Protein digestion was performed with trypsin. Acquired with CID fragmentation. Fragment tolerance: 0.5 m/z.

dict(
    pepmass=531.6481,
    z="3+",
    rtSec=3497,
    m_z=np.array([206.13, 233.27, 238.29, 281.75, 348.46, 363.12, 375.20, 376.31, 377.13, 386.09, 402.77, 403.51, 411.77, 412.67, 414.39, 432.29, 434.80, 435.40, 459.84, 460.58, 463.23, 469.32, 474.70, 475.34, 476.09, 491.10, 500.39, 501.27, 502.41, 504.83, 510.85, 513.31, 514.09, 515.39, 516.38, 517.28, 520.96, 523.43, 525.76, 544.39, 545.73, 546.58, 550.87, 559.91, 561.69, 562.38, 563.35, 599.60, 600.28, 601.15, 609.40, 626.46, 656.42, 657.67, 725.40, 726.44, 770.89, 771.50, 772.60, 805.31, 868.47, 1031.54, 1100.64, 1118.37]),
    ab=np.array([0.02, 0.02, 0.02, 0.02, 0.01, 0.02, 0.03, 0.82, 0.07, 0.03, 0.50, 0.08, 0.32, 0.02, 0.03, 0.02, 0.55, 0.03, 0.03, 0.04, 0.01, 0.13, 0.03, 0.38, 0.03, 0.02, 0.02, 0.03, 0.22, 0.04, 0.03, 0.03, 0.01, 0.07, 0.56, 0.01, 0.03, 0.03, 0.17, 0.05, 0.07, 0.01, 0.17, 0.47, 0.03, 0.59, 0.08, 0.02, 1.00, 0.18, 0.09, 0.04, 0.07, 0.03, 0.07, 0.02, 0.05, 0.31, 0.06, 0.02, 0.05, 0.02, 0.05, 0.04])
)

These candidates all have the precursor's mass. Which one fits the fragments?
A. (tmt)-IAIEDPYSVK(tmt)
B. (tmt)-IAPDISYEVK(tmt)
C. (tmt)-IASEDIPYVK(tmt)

Best fit: A
Matched b and y fragment ions: 15 for A, 7 for B and 7 for C.

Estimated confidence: secure
Identified fragments: {"b9-H2O^2": 600.28, "y1": 376.31, "y3": 562.38, "b7^2": 516.38, "b6^2": 434.80, "y5-H2O^2": 402.77, "b8^2": 559.91, "y2": 475.34, "y5^2": 411.77, "b5": 771.50, "prec-H2O^3": 525.76, "b8-H2O^2": 550.87, "y6^2": 469.32, "b9^2": 609.40, "y5-NH3^2": 403.51, "y3 isotope": 563.35, "y1 isotope": 377.13, "b4": 656.42, "y4": 725.40, "b5 isotope": 772.60, "b6": 868.47, "y3-H2O": 544.39, "b8-H2O": 1100.64, "b2": 414.39, "y4 isotope": 726.44, "b7": 1031.54}